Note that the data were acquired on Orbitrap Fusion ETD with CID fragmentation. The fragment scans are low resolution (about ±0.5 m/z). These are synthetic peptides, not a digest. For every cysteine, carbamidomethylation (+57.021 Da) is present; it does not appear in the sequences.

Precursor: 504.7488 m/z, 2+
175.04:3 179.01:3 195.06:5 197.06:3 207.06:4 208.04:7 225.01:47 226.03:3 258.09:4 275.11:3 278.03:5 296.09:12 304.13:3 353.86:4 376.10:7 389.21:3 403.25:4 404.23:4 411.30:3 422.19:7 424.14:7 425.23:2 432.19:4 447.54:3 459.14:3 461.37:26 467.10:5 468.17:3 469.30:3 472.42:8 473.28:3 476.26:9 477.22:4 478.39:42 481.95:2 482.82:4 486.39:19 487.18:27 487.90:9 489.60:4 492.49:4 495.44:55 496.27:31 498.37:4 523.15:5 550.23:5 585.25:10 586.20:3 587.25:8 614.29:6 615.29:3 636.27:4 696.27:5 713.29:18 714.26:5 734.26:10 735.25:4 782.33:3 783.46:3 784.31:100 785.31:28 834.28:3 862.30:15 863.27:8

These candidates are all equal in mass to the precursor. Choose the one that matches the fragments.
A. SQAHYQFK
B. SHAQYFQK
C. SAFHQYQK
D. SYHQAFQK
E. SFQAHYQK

B fits best. Counting the matched b and y ions gives 7 for A, 13 for B, 6 for C, 7 for D and 5 for E.

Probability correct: 99%
Ions assigned:
a(2): 197.06
b(2)-H2O: 207.06
b(2): 225.01
y(2)-NH3: 258.09
y(2): 275.11
b(3)-H2O: 278.03
b(3): 296.09
y(3)-H2O: 404.23
y(3): 422.19
b(4): 424.14
b(4) iso1: 425.23
y(7)++: 461.37
precursor-H2O++: 495.44
y(4): 585.25
y(4) iso1: 586.20
b(5): 587.25
y(5)-NH3: 696.27
y(5): 713.29
y(5) iso1: 714.26
b(6): 734.26
b(6) iso1: 735.25
y(6): 784.31
y(6) iso1: 785.31
b(7): 862.30
b(7) iso1: 863.27